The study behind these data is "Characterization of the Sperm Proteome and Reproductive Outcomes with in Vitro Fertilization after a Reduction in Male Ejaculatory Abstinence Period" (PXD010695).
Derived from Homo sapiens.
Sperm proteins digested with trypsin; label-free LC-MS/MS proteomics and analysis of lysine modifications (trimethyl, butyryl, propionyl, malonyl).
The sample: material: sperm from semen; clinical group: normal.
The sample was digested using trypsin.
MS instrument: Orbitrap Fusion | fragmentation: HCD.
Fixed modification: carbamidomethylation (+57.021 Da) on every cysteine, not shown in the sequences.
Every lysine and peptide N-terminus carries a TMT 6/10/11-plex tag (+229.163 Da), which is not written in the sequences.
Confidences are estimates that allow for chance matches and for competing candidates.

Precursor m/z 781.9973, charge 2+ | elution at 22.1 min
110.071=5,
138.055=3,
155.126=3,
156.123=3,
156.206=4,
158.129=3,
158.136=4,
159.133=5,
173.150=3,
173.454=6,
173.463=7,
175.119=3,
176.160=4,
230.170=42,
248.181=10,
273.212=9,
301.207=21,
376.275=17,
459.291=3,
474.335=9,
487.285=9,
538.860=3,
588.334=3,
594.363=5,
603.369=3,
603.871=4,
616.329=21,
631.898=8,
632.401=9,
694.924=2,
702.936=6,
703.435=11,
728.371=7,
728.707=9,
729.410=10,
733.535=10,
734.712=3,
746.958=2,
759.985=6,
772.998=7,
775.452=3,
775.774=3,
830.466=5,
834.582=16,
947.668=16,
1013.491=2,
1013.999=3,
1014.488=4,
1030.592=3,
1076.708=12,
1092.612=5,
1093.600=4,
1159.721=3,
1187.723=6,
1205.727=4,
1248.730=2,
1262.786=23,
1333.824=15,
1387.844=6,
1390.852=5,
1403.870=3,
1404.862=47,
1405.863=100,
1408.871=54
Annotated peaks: y1 = 376.275, y2 = 733.535, y3 = 834.582, y4 = 947.668, y4++ = 474.335, y5 = 1076.708, y5++ = 538.860, y6 = 1262.786, y6++ = 631.898, b1 = 301.207, b2 = 487.285, b3 = 616.329, b4 = 729.410, b5 = 830.466, b6 = 1187.723, b6++ = 594.363, a1 = 273.212, a2 = 459.291, a3 = 588.334, a6 = 1159.721, p-H2O++ = 772.998, whole tag = 230.170, y6++ iso1 = 632.401
Peptide call: AWEITKK (99%)
Chemical formula: C65[13C]12H126N13[15N]3O17
Monoisotopic mass: 1561.9800 Da
Mass error: -0.0 ppm
Share of listed intensity explained: 41%
Observed mass: 1561.980 Da
Order taken from the database: none